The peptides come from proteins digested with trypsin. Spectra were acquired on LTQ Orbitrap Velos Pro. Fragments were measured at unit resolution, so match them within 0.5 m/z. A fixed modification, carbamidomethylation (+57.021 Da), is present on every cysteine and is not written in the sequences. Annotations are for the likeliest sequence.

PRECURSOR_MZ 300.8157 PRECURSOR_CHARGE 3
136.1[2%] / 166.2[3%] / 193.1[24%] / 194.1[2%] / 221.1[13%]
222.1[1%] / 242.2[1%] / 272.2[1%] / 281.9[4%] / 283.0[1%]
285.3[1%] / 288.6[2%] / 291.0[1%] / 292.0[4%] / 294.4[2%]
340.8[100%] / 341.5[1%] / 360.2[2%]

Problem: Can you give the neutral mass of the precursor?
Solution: 899.425 Da, obtained as 3 × (m/z − 1.00728).

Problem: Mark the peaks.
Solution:
| m/z | ion |
|---|---|
| 166.2 | y2 2+ |
| 340.8 | y5 2+ |
| 281.9 | y6 3+ |
| 221.1 | b2 |
| 292.0 | b3 |
| 193.1 | a2 |

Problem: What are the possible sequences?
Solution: GYAYDRR
Confidence: good, 85%

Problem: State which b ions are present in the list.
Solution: b2 and b3.

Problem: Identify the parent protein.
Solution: Proteasome subunit alpha (prcA, P9WHU1), residues 86 to 92.